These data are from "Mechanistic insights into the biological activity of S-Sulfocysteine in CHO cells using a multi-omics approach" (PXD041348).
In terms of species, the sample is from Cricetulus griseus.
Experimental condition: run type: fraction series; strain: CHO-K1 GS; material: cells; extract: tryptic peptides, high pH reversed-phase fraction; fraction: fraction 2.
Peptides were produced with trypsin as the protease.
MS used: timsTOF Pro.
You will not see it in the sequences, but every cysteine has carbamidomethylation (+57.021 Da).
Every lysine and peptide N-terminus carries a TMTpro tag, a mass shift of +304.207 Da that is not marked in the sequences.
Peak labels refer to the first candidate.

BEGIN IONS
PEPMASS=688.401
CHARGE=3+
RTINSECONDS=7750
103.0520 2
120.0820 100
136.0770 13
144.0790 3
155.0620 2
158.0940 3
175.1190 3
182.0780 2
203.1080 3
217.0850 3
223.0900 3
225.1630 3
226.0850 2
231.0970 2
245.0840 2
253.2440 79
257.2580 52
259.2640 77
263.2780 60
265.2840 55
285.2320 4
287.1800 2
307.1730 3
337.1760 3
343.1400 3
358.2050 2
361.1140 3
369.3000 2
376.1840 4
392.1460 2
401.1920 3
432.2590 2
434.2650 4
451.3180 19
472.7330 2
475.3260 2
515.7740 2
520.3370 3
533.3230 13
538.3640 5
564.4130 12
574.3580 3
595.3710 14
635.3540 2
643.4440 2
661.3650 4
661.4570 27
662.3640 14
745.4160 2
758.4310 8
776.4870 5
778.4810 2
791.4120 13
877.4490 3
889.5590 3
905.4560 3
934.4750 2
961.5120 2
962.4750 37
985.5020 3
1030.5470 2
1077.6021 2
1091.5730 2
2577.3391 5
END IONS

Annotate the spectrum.
451.3180 y1, 564.4130 y2, 661.4570 y3, 776.4870 y4, 889.5590 y5, 434.2650 b1, 533.3230 b2, 662.3640 b3, 791.4120 b4, 905.4560 b5, 962.4750 b6, 643.4440 y3-H2O, 934.4750 a6

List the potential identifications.
EVEENGIVLDPLK - confident